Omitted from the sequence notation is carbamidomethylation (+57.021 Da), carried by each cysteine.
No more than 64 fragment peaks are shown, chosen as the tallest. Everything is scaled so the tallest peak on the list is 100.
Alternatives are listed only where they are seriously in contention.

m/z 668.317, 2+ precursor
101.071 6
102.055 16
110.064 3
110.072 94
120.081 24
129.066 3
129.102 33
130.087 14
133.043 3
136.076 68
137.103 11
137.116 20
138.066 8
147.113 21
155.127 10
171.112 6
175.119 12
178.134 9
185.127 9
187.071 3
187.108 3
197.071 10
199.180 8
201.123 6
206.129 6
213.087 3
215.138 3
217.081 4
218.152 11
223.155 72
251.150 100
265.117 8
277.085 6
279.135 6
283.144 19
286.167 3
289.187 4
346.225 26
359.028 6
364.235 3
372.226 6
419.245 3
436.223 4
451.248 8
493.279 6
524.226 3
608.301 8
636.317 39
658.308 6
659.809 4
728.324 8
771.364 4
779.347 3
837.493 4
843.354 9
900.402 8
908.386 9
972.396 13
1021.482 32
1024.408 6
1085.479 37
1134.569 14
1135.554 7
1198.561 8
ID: HLLEDYEM[Oxidation]AAK
Probability: 99%
Calculated mass: 1334.6177 Da | Protein's organism: Homo sapiens | Observed mass: 1334.619 Da
Identified fragments:
101.071 6 ?
102.055 16 imm(E)
110.064 3 ?
110.072 94 imm(H)
120.081 24 ?
129.066 3 ?
129.102 33 y1-H2O
130.087 14 y1-NH3
133.043 3 ?
136.076 68 imm(Y)
137.103 11 ?
137.116 20 ?
138.066 8 ?
147.113 21 y1
155.127 10 ?
171.112 6 ?
175.119 12 ?
178.134 9 ?
185.127 9 ?
187.071 3 ?
187.108 3 ?
197.071 10 ?
199.180 8 ?
201.123 6 y2-NH3
206.129 6 ?
213.087 3 ?
215.138 3 ?
217.081 4 ?
218.152 11 y2
223.155 72 a2
251.150 100 b2
265.117 8 ?
277.085 6 internal EM[Oxidation]
279.135 6 ?
283.144 19 ?
286.167 3 ?
289.187 4 y3
346.225 26 b3-H2O
359.028 6 ?
364.235 3 b3
372.226 6 y4-CH4SO
419.245 3 ?
436.223 4 y4
451.248 8 ?
493.279 6 b4
524.226 3 b8++
608.301 8 b5
636.317 39 p-CH4SO++
658.308 6 ?
659.809 4 p-NH3++
728.324 8 y6
771.364 4 b6
779.347 3 ?
837.493 4 ?
843.354 9 y7
900.402 8 b7
908.386 9 ?
972.396 13 y8
1021.482 32 y9-CH4SO
1024.408 6 ?
1085.479 37 y9
1134.569 14 y10-CH4SO
1135.554 7 ?
1198.561 8 y10

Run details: Organism(s): Homo sapiens. The sample: material: formalin-fixed paraffin-embedded tumor tissue; clinical group: diffuse large B-cell lymphoma; mixed: patient tumor and super-SILAC cell line standard; extract: tryptic peptides, strong anion exchange fractionation. Fragmented using HCD.